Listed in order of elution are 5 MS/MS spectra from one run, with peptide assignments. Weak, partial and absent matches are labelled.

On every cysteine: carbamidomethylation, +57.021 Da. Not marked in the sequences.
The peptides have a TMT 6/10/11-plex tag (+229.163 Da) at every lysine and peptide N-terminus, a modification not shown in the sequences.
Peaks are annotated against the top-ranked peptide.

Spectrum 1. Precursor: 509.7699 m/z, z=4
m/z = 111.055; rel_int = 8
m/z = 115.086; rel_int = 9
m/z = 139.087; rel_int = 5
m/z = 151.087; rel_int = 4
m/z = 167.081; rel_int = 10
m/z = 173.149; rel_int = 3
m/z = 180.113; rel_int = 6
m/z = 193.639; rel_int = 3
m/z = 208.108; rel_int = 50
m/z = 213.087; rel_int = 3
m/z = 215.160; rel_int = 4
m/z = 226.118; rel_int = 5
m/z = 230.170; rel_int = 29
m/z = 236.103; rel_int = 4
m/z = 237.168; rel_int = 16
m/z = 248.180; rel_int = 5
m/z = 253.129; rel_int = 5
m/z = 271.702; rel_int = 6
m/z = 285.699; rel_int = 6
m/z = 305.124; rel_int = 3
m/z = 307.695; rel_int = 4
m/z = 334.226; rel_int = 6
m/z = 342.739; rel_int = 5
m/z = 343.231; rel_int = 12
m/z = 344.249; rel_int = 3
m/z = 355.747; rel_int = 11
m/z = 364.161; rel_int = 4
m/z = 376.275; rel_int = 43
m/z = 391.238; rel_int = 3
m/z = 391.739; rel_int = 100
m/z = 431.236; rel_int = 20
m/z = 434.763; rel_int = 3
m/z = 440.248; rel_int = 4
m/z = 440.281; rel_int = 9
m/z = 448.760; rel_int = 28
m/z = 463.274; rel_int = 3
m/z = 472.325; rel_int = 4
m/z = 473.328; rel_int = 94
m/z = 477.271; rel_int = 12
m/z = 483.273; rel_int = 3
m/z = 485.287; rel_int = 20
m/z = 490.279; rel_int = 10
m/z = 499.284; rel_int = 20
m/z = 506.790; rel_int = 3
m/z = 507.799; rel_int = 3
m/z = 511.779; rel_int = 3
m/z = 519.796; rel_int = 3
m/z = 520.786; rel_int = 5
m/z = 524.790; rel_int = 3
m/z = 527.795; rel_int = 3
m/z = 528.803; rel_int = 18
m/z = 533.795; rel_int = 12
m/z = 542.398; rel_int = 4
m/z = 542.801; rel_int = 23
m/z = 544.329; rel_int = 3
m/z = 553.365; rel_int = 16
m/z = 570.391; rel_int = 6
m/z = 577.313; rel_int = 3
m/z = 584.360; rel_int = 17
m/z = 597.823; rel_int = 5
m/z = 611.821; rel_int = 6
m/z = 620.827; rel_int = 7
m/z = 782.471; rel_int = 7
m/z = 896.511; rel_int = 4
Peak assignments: 193.639 (b1++) | 213.087 (int. PN(deam)) | 226.118 (int. PQ) | 230.170 (whole tag) | 237.168 (y2++) | 285.699 (b3++) | 334.226 (b4++) | 376.275 (y1) | 391.739 (b5++) | 440.248 (b6-NH3++) | 440.281 (b2-NH3) | 448.760 (b6++) | 473.328 (y2) | 490.279 (b7-H2O++) | 499.284 (b7++) | 533.795 (b8-H3PO4++) | 542.398 (a3) | 553.365 (b3-NH3) | 570.391 (b3) | 577.313 (b9-H3PO4++) | 584.360 (y3-NH3) | 620.827 (b10-H3PO4++) | 782.471 (b5) | 896.511 (b6)
Match: RALPN(deam)NTS(ph)SSPQPK (prob. 50%)

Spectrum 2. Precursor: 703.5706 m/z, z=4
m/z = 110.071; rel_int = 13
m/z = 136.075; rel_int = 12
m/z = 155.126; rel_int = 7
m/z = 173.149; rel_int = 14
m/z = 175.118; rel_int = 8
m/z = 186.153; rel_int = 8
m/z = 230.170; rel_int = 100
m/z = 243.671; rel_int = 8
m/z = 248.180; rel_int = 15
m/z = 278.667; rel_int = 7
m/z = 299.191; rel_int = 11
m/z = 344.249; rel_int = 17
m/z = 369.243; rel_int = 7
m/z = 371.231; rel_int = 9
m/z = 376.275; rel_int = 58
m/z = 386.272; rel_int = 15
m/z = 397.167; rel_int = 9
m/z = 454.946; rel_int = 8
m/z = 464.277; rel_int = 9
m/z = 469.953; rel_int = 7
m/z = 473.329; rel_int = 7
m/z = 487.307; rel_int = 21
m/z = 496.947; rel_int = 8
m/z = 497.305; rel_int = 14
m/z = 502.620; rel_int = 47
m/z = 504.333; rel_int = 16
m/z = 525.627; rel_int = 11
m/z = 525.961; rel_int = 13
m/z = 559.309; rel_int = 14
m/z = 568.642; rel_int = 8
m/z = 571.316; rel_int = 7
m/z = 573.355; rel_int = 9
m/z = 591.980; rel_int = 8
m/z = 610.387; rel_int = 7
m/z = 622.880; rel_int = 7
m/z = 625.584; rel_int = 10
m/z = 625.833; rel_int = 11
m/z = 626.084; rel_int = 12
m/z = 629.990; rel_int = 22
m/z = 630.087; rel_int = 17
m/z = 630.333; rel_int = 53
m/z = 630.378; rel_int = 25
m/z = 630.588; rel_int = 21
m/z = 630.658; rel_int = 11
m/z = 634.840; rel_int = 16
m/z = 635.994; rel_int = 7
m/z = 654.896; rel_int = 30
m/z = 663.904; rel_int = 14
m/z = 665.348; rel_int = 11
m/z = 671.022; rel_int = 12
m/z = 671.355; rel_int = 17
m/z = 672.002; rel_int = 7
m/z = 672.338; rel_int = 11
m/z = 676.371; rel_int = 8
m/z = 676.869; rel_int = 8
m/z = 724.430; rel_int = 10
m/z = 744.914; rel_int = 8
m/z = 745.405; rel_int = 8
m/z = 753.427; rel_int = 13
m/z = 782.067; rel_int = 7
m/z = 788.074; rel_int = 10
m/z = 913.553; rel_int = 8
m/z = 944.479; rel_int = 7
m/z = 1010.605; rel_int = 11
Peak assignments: 136.075 (imm Y) | 230.170 (whole tag) | 371.231 (b4++) | 376.275 (y1) | 386.272 (b1) | 464.277 (b7+++) | 487.307 (y2-NH3) | 497.305 (b2-NH3) | 502.620 (b8+++) | 504.333 (y2) | 573.355 (y3-H3PO4) | 610.387 (b3-NH3) | 622.880 (b6-NH3++) | 630.378 (y4-H3PO4) | 724.430 (b4-NH3) | 744.914 (b8-NH3++) | 745.405 (y5-H3PO4) | 753.427 (b8++)
Match: RQINYKEDS(ph)ES(ph)DGS(ph)QK (prob. 90%)
Intensity explained: 41%; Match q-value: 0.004; From protein: Remodeling and spacing factor 1 (RSF1, Q96T23); Order not shown by the fragments: Q2-N4, Y5-E7, S9-S14

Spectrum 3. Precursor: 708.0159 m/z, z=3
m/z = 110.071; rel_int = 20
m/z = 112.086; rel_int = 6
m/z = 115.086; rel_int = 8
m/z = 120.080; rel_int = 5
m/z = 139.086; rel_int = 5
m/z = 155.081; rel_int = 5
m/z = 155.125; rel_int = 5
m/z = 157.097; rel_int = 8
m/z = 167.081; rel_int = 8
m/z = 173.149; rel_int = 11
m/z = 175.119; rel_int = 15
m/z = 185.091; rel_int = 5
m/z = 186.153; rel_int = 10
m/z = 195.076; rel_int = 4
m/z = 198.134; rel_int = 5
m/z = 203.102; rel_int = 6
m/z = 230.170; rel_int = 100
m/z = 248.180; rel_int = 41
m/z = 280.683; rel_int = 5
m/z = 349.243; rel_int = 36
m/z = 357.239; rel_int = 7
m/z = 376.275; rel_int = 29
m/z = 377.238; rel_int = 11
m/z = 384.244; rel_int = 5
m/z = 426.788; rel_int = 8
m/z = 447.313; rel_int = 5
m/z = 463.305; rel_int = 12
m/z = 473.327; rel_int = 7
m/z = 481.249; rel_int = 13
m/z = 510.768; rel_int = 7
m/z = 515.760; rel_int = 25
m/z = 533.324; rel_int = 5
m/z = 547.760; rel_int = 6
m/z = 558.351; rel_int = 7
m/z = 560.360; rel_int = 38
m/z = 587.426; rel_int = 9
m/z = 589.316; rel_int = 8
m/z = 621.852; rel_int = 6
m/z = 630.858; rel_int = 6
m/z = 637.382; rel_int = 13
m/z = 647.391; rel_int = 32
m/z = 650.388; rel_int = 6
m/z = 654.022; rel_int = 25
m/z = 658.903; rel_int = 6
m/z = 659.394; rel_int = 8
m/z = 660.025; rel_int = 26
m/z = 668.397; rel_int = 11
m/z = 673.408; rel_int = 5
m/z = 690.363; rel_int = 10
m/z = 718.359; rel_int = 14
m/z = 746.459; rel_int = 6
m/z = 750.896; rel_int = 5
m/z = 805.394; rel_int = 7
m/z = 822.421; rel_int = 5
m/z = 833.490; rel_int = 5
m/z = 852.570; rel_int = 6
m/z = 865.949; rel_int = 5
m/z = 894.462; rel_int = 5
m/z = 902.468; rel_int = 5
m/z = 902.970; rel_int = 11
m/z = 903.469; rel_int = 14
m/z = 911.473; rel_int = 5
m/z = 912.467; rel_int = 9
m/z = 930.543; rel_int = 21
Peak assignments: 112.086 (imm R-NH3) | 120.080 (imm F) | 230.170 (whole tag) | 280.683 (y3++) | 349.243 (a1) | 376.275 (y1) | 377.238 (b1) | 463.305 (y2) | 547.760 (b7-H3PO4++) | 560.360 (y3) | 589.316 (b3-CH4SO) | 621.852 (y10-H3PO4++) | 647.391 (y4) | 718.359 (b4-CH4SO) | 746.459 (y5) | 750.896 (y12-H3PO4++) | 833.490 (y6) | 930.543 (y7)
Match: FM(ox)EQ(deam)S(ph)RSPSVSPSK (prob. 40%) / FM(ox)EQSRS(ph)PSVSPSK via the M+1 peak (prob. 35%) / FM(ox)EQS(ph)RSPSVSPSK via the M+1 peak (prob. 15%)
From protein: Syndetin (VPS50, Q96JG6)

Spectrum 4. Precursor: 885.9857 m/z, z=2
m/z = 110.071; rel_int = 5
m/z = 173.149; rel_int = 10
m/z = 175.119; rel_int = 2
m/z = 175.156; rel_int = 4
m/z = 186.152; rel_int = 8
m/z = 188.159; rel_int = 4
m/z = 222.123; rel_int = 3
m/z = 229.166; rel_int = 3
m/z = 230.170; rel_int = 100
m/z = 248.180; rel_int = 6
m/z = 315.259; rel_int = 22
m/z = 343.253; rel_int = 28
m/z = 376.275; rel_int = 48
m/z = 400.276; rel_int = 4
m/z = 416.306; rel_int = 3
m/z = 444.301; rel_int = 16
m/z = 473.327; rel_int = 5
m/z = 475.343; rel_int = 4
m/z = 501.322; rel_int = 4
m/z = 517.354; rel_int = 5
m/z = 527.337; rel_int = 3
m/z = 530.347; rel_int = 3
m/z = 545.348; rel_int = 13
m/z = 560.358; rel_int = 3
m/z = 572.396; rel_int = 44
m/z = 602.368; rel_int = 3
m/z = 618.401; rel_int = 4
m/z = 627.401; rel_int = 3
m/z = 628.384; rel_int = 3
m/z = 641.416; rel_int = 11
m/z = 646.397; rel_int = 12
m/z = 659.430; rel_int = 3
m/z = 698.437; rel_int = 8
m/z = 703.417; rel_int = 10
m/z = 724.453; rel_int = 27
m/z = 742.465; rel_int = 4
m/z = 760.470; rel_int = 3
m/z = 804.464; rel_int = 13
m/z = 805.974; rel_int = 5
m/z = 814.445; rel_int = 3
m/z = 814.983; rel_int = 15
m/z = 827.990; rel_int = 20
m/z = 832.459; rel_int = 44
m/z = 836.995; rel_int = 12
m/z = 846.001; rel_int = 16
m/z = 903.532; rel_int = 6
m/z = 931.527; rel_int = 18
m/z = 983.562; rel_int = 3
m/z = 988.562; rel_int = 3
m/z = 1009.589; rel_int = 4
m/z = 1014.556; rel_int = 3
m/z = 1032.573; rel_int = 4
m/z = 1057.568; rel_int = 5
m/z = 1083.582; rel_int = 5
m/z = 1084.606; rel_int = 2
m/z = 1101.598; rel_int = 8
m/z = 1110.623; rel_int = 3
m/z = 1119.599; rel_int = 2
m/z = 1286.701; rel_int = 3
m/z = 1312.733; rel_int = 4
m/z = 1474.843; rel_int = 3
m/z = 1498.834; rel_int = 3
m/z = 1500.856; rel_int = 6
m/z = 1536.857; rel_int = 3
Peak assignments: 230.170 (whole tag) | 315.259 (a1) | 343.253 (b1) | 376.275 (y1) | 416.306 (a2) | 444.301 (b2) | 475.343 (y2) | 517.354 (a3) | 527.337 (b3-H2O) | 545.348 (b3) | 572.396 (y3) | 618.401 (a4) | 628.384 (b4-H2O) | 641.416 (y4-H3PO4) | 646.397 (b4) | 703.417 (b5) | 742.465 (y5-H3PO4) | 814.445 (b6-NH3) | 1014.556 (b8-NH3)
Match: LTTTGQVTS(ph)PVK via the M+1 peak (prob. 40%) / LTTTGQVT(ph)SPVK via the M+1 peak (prob. 35%) / LTTT(ph)GQ(deam)VTSPVK (prob. 20%)
From protein: DNA ligase 3 (LIG3, P49916)

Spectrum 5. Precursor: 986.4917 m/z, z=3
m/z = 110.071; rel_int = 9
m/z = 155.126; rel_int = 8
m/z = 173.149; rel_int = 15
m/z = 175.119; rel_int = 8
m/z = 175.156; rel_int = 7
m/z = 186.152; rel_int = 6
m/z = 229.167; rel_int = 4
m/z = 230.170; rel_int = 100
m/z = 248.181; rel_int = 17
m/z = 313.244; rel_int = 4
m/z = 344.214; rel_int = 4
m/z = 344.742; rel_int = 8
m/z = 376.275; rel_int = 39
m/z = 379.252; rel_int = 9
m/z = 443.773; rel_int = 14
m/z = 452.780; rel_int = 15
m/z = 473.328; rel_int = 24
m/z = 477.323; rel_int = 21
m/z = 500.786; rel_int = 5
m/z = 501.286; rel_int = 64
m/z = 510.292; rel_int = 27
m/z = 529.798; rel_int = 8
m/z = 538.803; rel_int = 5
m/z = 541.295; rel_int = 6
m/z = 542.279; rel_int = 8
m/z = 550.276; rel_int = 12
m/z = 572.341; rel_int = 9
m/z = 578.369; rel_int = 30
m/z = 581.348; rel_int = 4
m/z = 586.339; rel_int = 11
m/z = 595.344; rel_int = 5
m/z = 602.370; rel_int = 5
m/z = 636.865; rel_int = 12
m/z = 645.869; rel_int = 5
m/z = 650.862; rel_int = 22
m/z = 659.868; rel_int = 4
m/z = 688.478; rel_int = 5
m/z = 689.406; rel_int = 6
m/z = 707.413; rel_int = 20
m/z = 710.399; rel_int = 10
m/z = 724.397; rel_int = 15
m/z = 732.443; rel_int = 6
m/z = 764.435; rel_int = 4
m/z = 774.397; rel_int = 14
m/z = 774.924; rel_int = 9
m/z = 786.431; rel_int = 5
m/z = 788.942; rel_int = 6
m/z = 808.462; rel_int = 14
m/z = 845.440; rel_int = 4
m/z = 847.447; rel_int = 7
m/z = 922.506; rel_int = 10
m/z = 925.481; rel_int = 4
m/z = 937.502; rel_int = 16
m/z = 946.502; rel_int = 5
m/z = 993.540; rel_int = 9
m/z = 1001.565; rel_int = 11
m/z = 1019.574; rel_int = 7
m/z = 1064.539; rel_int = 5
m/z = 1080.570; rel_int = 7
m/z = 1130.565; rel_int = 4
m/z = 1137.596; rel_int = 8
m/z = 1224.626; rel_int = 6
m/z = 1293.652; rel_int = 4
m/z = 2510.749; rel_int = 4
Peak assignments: 230.170 (whole tag) | 344.742 (b2++) | 376.275 (y1) | 379.252 (b3-H2O++) | 443.773 (b4-H2O++) | 452.780 (b4++) | 477.323 (y2) | 501.286 (b5-H2O++) | 510.292 (b5++) | 529.798 (b6-H2O++) | 538.803 (b6++) | 578.369 (y3) | 586.339 (b7-H2O++) | 595.344 (b7++) | 650.862 (b8-H2O++) | 659.868 (b8++) | 688.478 (b2) | 689.406 (y4-H2O) | 707.413 (y4) | 724.397 (b9-H2O++) | 774.924 (b10-H3PO4++) | 808.462 (y5) | 922.506 (y6) | 993.540 (y7) | 1001.565 (b5-H2O) | 1019.574 (b5) | 1080.570 (y8) | 1137.596 (y9) | 1224.626 (y10) | 1293.652 (y11-H2O)
Match: TKSEN(deam)GLEFT(ph)SSGSANTETTK (prob. 90%)
Intensity explained: 66%; From protein: Non-selective voltage-gated ion channel VDAC1 (VDAC1, P21796); Order not shown by the fragments: T1-K2, S3-E4, F9-S11

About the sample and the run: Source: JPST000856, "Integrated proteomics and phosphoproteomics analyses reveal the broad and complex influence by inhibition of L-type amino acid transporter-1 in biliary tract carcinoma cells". Organism: Homo sapiens. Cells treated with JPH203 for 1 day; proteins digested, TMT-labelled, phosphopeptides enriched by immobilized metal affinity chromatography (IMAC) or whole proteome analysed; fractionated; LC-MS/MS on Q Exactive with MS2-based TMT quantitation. The digesting enzyme was trypsin. Acquired on Q Exactive.